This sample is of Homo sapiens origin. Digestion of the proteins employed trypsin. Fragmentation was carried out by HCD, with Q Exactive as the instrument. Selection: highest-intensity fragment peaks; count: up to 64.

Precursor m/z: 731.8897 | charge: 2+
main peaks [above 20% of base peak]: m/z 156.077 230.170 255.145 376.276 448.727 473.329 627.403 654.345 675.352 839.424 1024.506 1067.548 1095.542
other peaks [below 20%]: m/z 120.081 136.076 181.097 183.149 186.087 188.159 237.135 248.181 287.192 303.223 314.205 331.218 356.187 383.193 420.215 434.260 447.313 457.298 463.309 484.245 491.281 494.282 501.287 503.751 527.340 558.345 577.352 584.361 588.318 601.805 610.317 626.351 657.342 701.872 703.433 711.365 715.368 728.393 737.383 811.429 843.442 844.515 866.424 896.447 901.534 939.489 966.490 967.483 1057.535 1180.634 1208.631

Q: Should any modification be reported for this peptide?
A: Yes, record a TMT 6/10/11-plex tag on the N-terminus.

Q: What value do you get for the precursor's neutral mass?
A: 1461.765 Da = 2 × (m/z − 1.00728).

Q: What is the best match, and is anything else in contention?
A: (+229.16)-GFGYGQGAGALVH
Confidence: 0.90

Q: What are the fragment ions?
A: [(120.081, "imm. F"), (136.076, "imm. Y"), (156.077, "y1"), (186.087, "internal GAG"), (230.170, "tag ion"), (237.135, "y2-H2O"), (255.145, "y2"), (287.192, "b1"), (434.260, "b2"), (491.281, "b3"), (626.351, "a4"), (654.345, "b4"), (711.365, "b5"), (811.429, "a6"), (839.424, "b6"), (896.447, "b7"), (939.489, "a8"), (967.483, "b8"), (1024.506, "b9"), (1067.548, "a10"), (1095.542, "b10"), (1180.634, "a11"), (1208.631, "b11")]

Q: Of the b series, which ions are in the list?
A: b1, b2, b3, b4, b5, b6, b7, b8, b9, b10 and b11.

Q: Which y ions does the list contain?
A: y1 and y2.

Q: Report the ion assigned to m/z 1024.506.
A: The ion b9 accounts for m/z 1024.506: the first 9 residues (GFGYGQGAG), charge 1+.

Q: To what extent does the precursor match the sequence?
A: The error is +5.5 ppm relative to the theoretical m/z of 731.8857.